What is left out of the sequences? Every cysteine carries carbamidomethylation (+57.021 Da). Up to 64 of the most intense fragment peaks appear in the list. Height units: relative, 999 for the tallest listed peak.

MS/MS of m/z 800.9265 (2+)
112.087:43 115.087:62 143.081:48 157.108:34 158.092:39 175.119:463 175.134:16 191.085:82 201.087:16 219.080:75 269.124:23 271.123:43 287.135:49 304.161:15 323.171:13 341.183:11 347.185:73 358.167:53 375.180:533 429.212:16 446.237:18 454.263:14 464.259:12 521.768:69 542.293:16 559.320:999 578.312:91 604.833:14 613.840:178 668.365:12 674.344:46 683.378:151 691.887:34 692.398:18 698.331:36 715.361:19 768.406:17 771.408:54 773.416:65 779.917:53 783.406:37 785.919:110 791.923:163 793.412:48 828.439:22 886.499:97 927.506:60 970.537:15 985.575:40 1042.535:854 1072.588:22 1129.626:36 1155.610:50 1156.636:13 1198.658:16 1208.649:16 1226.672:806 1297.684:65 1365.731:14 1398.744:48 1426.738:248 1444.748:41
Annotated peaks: 175.12 y1 +R, 304.16 y2 +E, 446.24 y4 +AA, 559.32 y5 +L, 674.34 y6 +D, 773.42 y7 +V, 886.50 y8 +I, 985.58 y9 +V, 1072.59 y10 +S, 1129.63 y11 +G, 691.89 y13++ +RP, 219.08 b2 +SM, 375.18 b3 +R, 715.36 b7, 828.44 b8 +I, 927.51 b9 +V, 464.26 b9++, 1042.54 b10 +D, 521.77 b10++, 1155.61 b11 +L, 578.31 b11++, 1226.67 b12 +A, 613.84 b12++, 1297.68 b13 +A, 1426.74 b14 +E, 157.11 y1-H2O, 158.09 y1-NH3, 287.14 y2-NH3, 358.17 y3-NH3, 429.21 y4-NH3, 542.29 y5-NH3, 1365.73 y13-NH3, 683.38 y13-NH3++, 698.33 b7-NH3, 1208.65 b12-H2O, 604.83 b12-H2O++, 191.09 a2, 347.19 a3, 1198.66 a12, 1398.74 a14, 791.92 precursor-H2O++, 115.09 internal AA-CO, 143.08 internal AA, 201.09 internal AE, 341.18 internal PGSV, 454.26 internal PGSVI, 112.09 R-NH3 immonium
Proposed peptides:
* SMRPGSVIVDLAAER 85%
* AM[+15.9949]RPGSVIVDLAAER 10%
More than one peptide fits the precursor and some of the fragments.
Molecular formula: C67H117N21O22S
Mass error: -1.1 ppm
Intensity explained: 92%
Residues the ladder does not order: S1-M2

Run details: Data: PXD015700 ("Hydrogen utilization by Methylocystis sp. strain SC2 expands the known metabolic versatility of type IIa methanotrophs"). The sample was taken from Methylocystis hydrogenophila. Recorded for this sample: strain: SC2; material: cells. The digestion used trypsin. Tandem mass spectra were obtained on Q Exactive.